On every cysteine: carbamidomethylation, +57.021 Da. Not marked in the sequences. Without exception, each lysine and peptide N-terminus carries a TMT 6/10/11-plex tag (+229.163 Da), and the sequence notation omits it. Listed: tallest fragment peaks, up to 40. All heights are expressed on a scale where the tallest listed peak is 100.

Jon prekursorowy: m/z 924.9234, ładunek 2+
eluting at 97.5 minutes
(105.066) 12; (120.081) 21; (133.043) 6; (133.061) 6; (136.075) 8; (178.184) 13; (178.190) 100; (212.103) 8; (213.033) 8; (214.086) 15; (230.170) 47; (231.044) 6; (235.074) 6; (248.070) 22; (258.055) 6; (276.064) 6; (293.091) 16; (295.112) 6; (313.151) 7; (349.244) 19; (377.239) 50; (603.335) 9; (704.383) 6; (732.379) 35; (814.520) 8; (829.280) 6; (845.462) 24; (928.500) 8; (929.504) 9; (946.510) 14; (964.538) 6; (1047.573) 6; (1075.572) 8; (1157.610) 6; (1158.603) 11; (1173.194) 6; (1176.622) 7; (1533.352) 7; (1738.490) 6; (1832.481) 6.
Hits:
1) FPEELTQTFM[Oxidation]SCN | 0.99
Modifications: oxidation on M10
Elemental formula: C77[13C]4H122N17[15N]O27S2
Theoretical neutral mass: 1847.8273 Da
Intensity explained: 47%
Bond coverage: 7 of 12
Protein: Elongation factor 1-gamma (EEF1G, P26641)
Protein's organism: Homo sapiens
Precursor neutral mass: 1847.832 Da
Assigned peaks:
b1: 377.239
cleaved tag: 230.170
b4: 732.379
b5: 845.462
Imm-F: 120.081
a1: 349.244
y2: 293.091
b6: 946.510
b3: 603.335
b6-H2O: 928.500
y2-NH3: 276.064
y1: 133.061
a4: 704.383
Imm-C(cam): 133.043
b8-H2O: 1157.610

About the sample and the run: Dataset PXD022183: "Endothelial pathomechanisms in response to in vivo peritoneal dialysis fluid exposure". This one is from Homo sapiens. The peptides come from proteins digested with trypsin. Instrument: Q Exactive, HCD.